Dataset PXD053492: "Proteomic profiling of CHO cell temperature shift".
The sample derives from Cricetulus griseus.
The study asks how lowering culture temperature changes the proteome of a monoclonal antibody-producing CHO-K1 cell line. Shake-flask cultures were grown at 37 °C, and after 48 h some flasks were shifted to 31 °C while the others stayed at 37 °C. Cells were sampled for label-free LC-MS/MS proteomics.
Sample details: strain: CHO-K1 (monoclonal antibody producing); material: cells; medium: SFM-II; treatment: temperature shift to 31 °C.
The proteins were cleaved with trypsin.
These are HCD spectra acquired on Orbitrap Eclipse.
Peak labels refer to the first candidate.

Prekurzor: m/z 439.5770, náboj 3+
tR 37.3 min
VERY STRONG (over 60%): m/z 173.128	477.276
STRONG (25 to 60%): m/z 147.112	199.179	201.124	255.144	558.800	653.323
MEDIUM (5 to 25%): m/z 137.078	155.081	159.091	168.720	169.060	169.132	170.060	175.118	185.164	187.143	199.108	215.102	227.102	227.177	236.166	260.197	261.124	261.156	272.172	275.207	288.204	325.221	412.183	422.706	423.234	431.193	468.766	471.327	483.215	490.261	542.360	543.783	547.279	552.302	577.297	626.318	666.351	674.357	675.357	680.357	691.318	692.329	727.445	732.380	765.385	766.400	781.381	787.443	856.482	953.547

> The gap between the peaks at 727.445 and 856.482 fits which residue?
The observed gap, 129.037, agrees with the residue mass of glutamate (E), 129.043.

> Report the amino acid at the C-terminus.
K (lysine).

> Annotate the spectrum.
y1 +K (147.112) | y2 +K (275.207) | y4 +PV (471.327) | y4²⁺ (236.166) | y5 +A (542.360) | y7 +GQ (727.445) | y8 +E (856.482) | y9 +P (953.547) | y9²⁺ (477.276) | y10²⁺ +Y (558.800) | b2 +SL (201.124) | y9-NH3²⁺ (468.766) | b11-NH3²⁺ (577.297) | a2 (173.128) | internal PE-CO (199.108) | internal PE (227.102) | internal YP (261.124) | internal PVK (325.221) | internal PEGQ (412.183) | internal PEGQA (483.215)

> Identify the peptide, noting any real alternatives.
SLYPEGQAPVKK (confidence 0.99)

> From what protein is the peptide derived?
Transgelin (Tagln2, G3H7Z2), residues 68 to 79; the same sequence is also encoded elsewhere (other genes: 1).

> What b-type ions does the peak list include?
b2.

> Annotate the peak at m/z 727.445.
That's y7 at m/z 727.445, in other words the last 7 residues (GQAPVKK), charge 1+.

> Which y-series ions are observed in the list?
y1, y2, y4, y5, y7, y8, y9 and y10.